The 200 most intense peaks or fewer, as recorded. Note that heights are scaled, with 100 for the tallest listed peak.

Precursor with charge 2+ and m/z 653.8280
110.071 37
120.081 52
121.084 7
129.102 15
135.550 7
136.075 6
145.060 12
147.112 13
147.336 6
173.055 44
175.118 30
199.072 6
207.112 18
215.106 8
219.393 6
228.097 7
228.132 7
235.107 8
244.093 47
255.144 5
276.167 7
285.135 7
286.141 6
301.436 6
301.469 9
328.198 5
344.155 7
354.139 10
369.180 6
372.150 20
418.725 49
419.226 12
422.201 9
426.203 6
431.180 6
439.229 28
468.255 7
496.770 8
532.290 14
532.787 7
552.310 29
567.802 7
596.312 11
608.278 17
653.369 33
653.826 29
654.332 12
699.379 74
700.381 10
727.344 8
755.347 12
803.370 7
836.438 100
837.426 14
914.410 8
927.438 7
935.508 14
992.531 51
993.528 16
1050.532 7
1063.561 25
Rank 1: DGAAGVHFIYTR
Confidence: 99%
Other contenders: n/a
Elemental formula: C59H87N17O17
Theoretical neutral mass: 1305.6466 Da
Precursor mass error: -3.9 ppm
Share of listed intensity explained: 78%
Bonds covered: 11 of 11
Observed mass: 1305.641 Da
Order not shown by the fragments: none
Fragment ions: immonium H (110.071), immonium F (120.081), immonium F isotope (121.084), immonium Y (136.075), a(2) (145.060), b(2) (173.055), y(1) (175.118), internal AGV (228.132), b(3) (244.093), y(2) (276.167), internal HF (285.135), a(5) (344.155), b(5)-H2O (354.139), b(5) (372.150), y(6)++ (418.725), y(6)++ isotope (419.226), y(3)-NH3 (422.201), y(3) (439.229), y(7)++ (468.255), y(8)++ (496.770), y(9)++ (532.290), y(9)++ isotope (532.787), y(4) (552.310), y(10)++ (567.802), y(11)++ (596.312), b(7) (608.278), precursor++ (653.826), precursor++ isotope (654.332), y(5) (699.379), y(5) isotope (700.381), b(8) (755.347), y(6) (836.438), y(7) (935.508), y(8) (992.531), y(8) isotope (993.528), y(9) (1063.561)

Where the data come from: Sampled organism(s): Sus scrofa domesticus. The sample was digested using trypsin. Instrument: Q Exactive HF (fragmentation by HCD).